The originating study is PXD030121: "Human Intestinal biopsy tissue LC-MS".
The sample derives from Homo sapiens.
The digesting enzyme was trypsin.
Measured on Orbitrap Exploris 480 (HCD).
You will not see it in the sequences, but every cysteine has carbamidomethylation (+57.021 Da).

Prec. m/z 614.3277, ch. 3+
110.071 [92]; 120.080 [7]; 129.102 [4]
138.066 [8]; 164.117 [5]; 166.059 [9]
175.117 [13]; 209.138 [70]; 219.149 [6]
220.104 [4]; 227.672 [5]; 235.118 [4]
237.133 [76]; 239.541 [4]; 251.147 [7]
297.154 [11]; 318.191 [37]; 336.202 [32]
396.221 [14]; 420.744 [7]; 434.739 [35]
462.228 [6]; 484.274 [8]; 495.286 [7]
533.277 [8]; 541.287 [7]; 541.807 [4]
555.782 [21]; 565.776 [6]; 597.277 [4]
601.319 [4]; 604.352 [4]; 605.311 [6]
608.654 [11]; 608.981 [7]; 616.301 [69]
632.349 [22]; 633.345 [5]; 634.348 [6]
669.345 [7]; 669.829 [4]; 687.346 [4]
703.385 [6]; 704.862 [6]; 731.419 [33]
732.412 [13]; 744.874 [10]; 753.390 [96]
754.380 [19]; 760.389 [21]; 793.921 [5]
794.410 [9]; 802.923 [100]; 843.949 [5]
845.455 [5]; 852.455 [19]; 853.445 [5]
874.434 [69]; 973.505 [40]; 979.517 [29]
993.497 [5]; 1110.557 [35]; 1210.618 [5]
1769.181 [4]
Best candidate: HVVPAQVHVNGGALASER
Estimated confidence: firm, 99%
Close rivals: none
Chemical formula: C79H129N27O24
Calculated monoisotopic mass: 1839.9704 Da
Error: -4.9 ppm
Matched intensity: 76%
Bond coverage: 12 of 17
Organism: Homo sapiens
Measured neutral mass: 1839.961 Da
Residues the ladder does not order: G11-L14, A15-E17
Interpreted peaks:
- 110.071: imm. H
- 175.117: y1
- 209.138: a2
- 237.133: b2
- 297.154: int. PAQ
- 318.191: b3-H2O
- 336.202: b3
- 396.221: int. VPAQ
- 434.739: b8 2+
- 462.228: y4
- 484.274: b9 2+
- 533.277: int. PAQVH
- 555.782: y11 2+
- 604.352: a6
- 605.311: y12 2+
- 608.654: precursor-NH3 3+
- 632.349: b6
- 669.345: y13 2+
- 704.862: y14 2+
- 731.419: b7
- 744.874: y15-NH3 2+
- 753.390: y15 2+
- 760.389: y8
- 793.921: y16-H2O 2+
- 794.410: y16-NH3 2+
- 802.923: y16 2+
- 843.949: y17-NH3 2+
- 852.455: y17 2+
- 874.434: y9
- 973.505: y10
- 1110.557: y11